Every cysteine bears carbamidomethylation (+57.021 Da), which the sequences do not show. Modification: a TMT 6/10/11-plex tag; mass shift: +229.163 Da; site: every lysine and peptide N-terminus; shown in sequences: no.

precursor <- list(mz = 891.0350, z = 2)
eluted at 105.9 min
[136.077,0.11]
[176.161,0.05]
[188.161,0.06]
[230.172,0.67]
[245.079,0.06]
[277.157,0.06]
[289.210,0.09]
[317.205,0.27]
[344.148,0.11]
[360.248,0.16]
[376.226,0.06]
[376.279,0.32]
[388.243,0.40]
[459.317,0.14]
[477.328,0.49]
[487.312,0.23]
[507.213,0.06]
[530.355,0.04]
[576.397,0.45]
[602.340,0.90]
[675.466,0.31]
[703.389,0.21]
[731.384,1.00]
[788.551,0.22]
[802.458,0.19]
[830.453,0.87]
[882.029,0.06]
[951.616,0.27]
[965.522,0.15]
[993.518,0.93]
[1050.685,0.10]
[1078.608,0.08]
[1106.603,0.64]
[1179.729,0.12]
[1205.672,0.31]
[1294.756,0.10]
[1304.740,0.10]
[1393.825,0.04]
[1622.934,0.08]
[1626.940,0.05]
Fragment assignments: 376.279 = y1, 477.328 = y2, 576.397 = y3, 675.466 = y4, 788.551 = y5, 951.616 = y6, 1050.685 = y7, 1179.729 = y8, 1294.756 = y9, 1393.825 = y10, 317.205 = b1, 388.243 = b2, 487.312 = b3, 602.340 = b4, 731.384 = b5, 830.453 = b6, 993.518 = b7, 1106.603 = b8, 1205.672 = b9, 1304.740 = b10, 289.210 = a1, 360.248 = a2, 459.317 = a3, 703.389 = a5, 802.458 = a6, 965.522 = a7, 1078.608 = a8, 882.029 = prec-H2O 2+, 245.079 = int. DE, 277.157 = int. YL, 344.148 = int. VDE, 376.226 = int. VYL, 507.213 = int. DEVY, 136.077 = Y immonium, 230.172 = intact tag
Peptide call: SAVDEVYLVVTK
Confidence: secure
Modified residues: only the fixed ones
Calculated monoisotopic mass: 1780.0388 Da
Error: +9.3 ppm
Intensity explained: 97%
Backbone bonds with an ion: 11 of 11
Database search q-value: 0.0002
Protein match: Cobyrinic acid ac-diamide synthase (Dhaf_2794, B8FX99)

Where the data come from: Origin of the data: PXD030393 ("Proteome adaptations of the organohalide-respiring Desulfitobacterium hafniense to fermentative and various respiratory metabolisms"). Sample species: Desulfitobacterium hafniense DCB-2. Sample details: strain: DCB-2; material: cells; extract: OFF-Gel peptide fraction; fraction: 02. Digestion: trypsin. The measurements used Orbitrap Fusion Lumos as the mass spectrometer and HCD for fragmentation.